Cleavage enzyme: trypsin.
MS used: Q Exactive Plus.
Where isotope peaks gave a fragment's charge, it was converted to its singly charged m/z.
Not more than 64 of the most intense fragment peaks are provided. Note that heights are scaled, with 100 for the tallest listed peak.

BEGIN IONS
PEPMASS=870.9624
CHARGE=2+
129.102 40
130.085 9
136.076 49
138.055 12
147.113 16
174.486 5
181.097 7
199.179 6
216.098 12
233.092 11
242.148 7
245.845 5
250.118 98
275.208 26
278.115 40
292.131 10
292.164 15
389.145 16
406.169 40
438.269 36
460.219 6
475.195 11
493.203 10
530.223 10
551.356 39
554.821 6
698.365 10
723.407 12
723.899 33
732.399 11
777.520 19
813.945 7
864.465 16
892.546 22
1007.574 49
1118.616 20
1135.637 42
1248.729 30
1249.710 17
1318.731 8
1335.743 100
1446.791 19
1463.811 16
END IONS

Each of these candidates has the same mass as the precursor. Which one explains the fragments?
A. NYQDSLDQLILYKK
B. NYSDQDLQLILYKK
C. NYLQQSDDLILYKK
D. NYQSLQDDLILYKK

(D)

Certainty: almost certain
Fragment matches: 129.102 (y1-H2O), 130.085 (y1-NH3), 136.076 (imm. Y), 147.113 (y1), 216.098 (QS internal), 242.148 (LQ internal), 250.118 (a2), 275.208 (y2), 278.115 (b2), 292.131 (YQ internal), 292.164 (YK internal), 389.145 (b3-NH3), 406.169 (b3), 438.269 (y3), 475.195 (b4-H2O), 493.203 (b4), 551.356 (y4), 723.407 (y12-H2O(2+)), 723.899 (y12-NH3(2+)), 732.399 (y12(2+)), 777.520 (y6), 813.945 (y13(2+)), 892.546 (y7), 1007.574 (y8), 1118.616 (y9-NH3), 1135.637 (y9), 1248.729 (y10), 1318.731 (y11-NH3), 1335.743 (y11), 1446.791 (y12-NH3), 1463.811 (y12)